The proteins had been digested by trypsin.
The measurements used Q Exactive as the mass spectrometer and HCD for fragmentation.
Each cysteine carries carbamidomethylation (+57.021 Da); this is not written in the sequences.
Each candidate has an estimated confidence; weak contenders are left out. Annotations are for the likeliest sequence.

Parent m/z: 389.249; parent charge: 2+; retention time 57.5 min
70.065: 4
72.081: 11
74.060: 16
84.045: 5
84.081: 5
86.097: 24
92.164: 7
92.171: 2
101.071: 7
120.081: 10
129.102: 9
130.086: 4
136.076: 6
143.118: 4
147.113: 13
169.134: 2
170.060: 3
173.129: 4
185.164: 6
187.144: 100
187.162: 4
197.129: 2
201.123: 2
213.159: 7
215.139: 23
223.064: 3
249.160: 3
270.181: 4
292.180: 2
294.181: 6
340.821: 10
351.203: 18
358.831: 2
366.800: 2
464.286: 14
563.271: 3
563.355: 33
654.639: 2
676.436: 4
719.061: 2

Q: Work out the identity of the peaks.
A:
m/z 147.113: y1 +K
m/z 294.181: y2 +F
m/z 351.203: y3 +G
m/z 464.286: y4 +L
m/z 563.355: y5 +V
m/z 676.436: y6 +L
m/z 215.139: b2 +TL
m/z 129.102: y1-H2O
m/z 130.086: y1-NH3
m/z 197.129: b2-H2O
m/z 74.060: a1
m/z 187.144: a2
m/z 185.164: internal LV-CO
m/z 213.159: internal LV
m/z 270.181: internal VLG
m/z 72.081: imm(V)
m/z 84.081: imm(K-NH3)
m/z 86.097: imm(L/I)
m/z 120.081: imm(F)

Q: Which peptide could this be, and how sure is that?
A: TLVLGFK (secure, 99%)